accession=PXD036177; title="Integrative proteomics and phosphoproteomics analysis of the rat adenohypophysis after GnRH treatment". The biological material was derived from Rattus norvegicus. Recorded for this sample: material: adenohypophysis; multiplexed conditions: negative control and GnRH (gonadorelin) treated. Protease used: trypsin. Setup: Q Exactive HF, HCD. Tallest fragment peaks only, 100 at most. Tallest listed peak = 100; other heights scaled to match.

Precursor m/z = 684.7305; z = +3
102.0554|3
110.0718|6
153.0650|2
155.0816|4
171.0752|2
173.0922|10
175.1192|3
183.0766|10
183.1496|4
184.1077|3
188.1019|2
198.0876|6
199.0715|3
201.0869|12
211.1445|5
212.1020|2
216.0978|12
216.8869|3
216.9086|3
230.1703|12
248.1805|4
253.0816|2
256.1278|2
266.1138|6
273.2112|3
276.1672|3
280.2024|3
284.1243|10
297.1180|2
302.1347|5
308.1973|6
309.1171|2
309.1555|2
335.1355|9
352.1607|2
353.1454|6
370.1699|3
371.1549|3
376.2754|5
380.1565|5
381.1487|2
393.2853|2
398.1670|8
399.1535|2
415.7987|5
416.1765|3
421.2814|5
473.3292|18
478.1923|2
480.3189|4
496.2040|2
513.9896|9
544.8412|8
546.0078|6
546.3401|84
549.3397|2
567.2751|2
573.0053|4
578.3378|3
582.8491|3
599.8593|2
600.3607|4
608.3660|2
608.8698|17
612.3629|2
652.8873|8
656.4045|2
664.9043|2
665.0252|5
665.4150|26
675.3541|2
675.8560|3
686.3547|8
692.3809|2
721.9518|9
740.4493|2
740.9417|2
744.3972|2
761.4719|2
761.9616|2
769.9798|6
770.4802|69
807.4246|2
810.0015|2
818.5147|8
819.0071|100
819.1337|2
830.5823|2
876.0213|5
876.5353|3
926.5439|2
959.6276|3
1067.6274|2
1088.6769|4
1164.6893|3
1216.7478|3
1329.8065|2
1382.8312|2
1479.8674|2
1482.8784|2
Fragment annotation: 376.2754 is y1 +K(+229.16) | 473.3292 is y2 +P | 830.5823 is y3 +K(+229.16) | 415.7987 is y3++ | 959.6276 is y4 +E | 480.3189 is y4++ | 1088.6769 is y5 +E | 544.8412 is y5++ | 1216.7478 is y6 +Q | 608.8698 is y6++ | 1329.8065 is y7 +I | 665.4150 is y7++ | 721.9518 is y8++ +I | 770.4802 is y9++ +P | 819.0071 is y10++ +P | 876.0213 is y11++ +N | 926.5439 is y12++ +T | 201.0869 is b2 +EA | 302.1347 is b3 +T | 416.1765 is b4 +N | 599.8593 is y6-H2O++ | 600.3607 is y6-NH3++ | 656.4045 is y7-H2O++ | 761.4719 is y9-H2O++ | 761.9616 is y9-NH3++ | 810.0015 is y10-H2O++ | 183.0766 is b2-H2O | 284.1243 is b3-H2O | 398.1670 is b4-H2O | 399.1535 is b4-NH3 | 496.2040 is b5-NH3 | 102.0554 is a1 | 173.0922 is a2 | 183.1496 is internal PI-CO | 184.1077 is internal NP-CO | 188.1019 is internal TN-CO | 198.0876 is internal TN-H2O | 211.1445 is internal PI | 212.1020 is internal NP | 216.0978 is internal TN | 308.1973 is internal PPI | 309.1555 is internal NPP | 421.2814 is internal PPII | 549.3397 is internal PPIIQ | 230.1703 is whole tag
Candidates: {"EATNPPIIQEEK(+229.16)PK(+229.16)": "99%"}
Mods: a TMT 6/10/11-plex tag on K12 and a TMT 6/10/11-plex tag on K14
Explained intensity: 61%
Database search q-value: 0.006
From protein: Protein disulfide-isomerase A3 (Pdia3, P11598)
Protein's organism: Rattus norvegicus
Observed mass: 2051.170 Da
Order taken from the database: E1-A2